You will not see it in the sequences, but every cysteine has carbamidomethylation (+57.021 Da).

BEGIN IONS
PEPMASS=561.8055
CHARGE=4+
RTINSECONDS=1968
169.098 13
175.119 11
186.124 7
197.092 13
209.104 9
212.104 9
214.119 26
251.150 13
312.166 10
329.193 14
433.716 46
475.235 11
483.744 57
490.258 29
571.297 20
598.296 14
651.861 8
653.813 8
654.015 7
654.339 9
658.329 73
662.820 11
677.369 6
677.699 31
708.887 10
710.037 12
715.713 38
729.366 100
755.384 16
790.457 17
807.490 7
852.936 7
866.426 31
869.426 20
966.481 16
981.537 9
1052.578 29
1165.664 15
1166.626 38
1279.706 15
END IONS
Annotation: y1 at 175.119, y3 at 329.193, y6 at 571.297, y7 at 658.329, y8 at 729.366, y9 at 866.426, y9 2+ at 433.716, y10 2+ at 490.258, y12 2+ at 598.296, y13 2+ at 662.820, y17 2+ at 852.936, y19 3+ at 654.015, y20 3+ at 677.699, y21 3+ at 715.713, b2 at 214.119, b8 at 807.490, y3-NH3 at 312.166, y13-H2O 2+ at 653.813, b2-NH3 at 197.092, b7-NH3 at 677.369, b8-NH3 at 790.457, a2 at 186.124, internal HA at 209.104, internal IH at 251.150
Best match: VNAVRPGLIETDIHASGGQPGR (prob. 0.99)
Modified residues: none | Molecular formula: C95H158N32O31 | Calculated mass: 2243.1771 Da | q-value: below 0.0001 | Observed mass: 2243.193 Da

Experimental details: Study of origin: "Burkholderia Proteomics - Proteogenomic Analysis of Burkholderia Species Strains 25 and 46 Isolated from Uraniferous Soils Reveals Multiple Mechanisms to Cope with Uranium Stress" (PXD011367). Taxon: Burkholderia sp. H5.7(2011). Sample details: strain: SRS-46; genome: SAMN08567954; material: cells; treatment: uranyl nitrate; dose: 1000 µM uranium; time: 1 day; medium: 4 M medium with 0.04% yeast extract. Enzyme: trypsin. Which instrument? Q Exactive.